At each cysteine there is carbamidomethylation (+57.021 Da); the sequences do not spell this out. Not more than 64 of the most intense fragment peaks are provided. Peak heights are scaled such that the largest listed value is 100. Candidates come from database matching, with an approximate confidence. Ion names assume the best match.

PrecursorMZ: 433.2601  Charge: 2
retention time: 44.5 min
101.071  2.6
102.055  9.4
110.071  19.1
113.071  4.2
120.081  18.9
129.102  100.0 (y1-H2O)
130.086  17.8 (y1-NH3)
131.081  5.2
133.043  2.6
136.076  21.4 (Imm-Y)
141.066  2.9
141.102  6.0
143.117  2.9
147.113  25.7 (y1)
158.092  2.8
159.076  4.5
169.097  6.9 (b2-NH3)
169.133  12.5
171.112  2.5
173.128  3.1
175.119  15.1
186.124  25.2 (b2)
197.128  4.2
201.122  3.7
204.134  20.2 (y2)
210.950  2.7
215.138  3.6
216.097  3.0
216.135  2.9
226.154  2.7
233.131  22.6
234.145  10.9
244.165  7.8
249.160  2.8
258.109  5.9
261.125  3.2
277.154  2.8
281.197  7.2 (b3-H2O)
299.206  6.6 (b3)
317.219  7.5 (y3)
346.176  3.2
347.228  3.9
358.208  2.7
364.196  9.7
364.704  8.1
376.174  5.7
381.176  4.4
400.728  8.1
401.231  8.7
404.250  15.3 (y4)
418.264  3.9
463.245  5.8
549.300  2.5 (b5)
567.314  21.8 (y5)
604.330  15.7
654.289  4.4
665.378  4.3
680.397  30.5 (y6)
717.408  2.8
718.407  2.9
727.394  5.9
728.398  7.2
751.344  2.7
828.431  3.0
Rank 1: GKLYSLGK
Estimated confidence: 99%
Mods: none; Monoisotopic mass: 864.5069 Da; Mass error: -1.4 ppm; Backbone bonds with an ion: 6 of 7; Source protein: 2',3'-cyclic-nucleotide 3'-phosphodiesterase (Cnp, P16330); Taxon: Mus musculus

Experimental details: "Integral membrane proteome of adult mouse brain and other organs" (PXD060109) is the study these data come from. Sample from Mus musculus. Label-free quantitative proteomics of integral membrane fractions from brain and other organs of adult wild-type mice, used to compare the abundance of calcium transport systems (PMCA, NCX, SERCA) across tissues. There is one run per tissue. Experimental condition: genotype: wild type; material: spleen; extract: integral membrane fraction (carbonate-extracted); time: adult. The enzyme used for digestion was trypsin.